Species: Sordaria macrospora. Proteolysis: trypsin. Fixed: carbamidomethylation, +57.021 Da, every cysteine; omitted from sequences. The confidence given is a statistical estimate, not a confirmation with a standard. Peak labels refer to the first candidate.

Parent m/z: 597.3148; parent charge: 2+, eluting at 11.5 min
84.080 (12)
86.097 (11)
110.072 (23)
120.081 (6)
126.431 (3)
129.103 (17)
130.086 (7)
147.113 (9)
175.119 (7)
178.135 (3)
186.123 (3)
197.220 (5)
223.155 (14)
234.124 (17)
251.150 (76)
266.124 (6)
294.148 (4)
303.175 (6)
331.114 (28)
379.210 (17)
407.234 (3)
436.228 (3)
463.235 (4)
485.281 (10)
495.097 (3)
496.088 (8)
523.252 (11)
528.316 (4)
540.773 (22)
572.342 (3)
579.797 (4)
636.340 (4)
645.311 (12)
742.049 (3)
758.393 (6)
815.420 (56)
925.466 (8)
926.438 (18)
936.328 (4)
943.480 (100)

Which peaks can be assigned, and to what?
175.119 (y1); 485.281 (y4); 645.311 (y5); 758.393 (y6); 815.420 (y7); 943.480 (y8); 540.773 (y9 2+); 251.150 (b2); 379.210 (b3); 436.228 (b4); 926.438 (y8-NH3); 223.155 (a2); 266.124 (int HQ); 86.097 (immonium L/I); 110.072 (immonium H)

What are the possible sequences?
* LHQGICPNVR (prob. 0.99)